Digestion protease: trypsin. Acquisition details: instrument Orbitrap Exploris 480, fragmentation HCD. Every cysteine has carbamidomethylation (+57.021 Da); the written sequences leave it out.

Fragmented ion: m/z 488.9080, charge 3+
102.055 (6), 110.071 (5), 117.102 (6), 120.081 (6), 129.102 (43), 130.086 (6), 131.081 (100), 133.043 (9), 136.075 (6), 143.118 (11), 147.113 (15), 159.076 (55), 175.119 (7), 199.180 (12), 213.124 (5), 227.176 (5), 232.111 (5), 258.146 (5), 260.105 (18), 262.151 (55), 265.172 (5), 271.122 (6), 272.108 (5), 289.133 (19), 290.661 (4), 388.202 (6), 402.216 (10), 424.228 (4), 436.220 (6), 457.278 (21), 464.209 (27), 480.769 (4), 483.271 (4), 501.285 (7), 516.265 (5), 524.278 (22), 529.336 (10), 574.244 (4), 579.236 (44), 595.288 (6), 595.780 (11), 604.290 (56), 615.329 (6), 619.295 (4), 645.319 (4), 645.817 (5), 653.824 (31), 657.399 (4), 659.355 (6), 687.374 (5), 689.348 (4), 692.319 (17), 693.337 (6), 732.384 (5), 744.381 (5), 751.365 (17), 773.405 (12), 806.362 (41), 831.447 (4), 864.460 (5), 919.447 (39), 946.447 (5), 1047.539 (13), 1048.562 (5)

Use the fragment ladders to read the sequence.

In neutral form, the 3+ precursor at m/z 488.9080 has a mass of 1463.702 Da.

Series: y; read from: C-terminus; start: water plus a proton (19.018):
y1 175.119: +156.101 = R
y2 262.151: +87.032 = S
y4 464.209: +202.058 = possibly A + M, or D + S
y5 579.236: +115.027 = D
y6 692.319: +113.083 = L/I
y7 806.362: +114.043 = N
y8 919.447: +113.085 = L/I
y9 1047.539: +128.092 = K
Remainder from the last y ion to MH+: 417.17 = a stretch that the mass alone does not identify

b series read N-terminus first; origin at a proton (1.007):
b2 159.076: +158.069 = possibly A + S, or G + T
b3 258.146: +99.070 = V
b ion 659.355: +401.209 = a stretch that the mass alone does not identify

Given the precursor mass, the b ion at 258.146 and the y ion at 1047.539 break bonds that are 160.03 apart: C(+57.02)

Putting the steps together: (158.069 Da)VCKLNLD(202.058 Da)SR. This is not a full sequence. Any L could be I.

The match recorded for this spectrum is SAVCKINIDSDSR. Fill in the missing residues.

Gap 158.069 -> SA (158.069)
Gap 202.058 -> SD (202.059)
Peptide mass: 1463.704 Da (calculated).

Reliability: firm, 99%
Identified fragments:
m/z 131.081: a2
m/z 133.043: Imm-C(cam)
m/z 159.076: b2
m/z 175.119: y1
m/z 232.111: int. VC-CO
m/z 258.146: b3
m/z 260.105: int. VC
m/z 262.151: y2
m/z 289.133: int. CK
m/z 388.202: int. VCK
m/z 402.216: int. CKI
m/z 436.220: y11+++
m/z 464.209: y4
m/z 501.285: int. VCKI
m/z 524.278: y9++
m/z 579.236: y5
m/z 595.288: y10-H2O++
m/z 595.780: y10-NH3++
m/z 604.290: y10++
m/z 653.824: y11++
m/z 659.355: b6
m/z 689.348: y12++
m/z 692.319: y6
m/z 806.362: y7
m/z 919.447: y8
m/z 1047.539: y9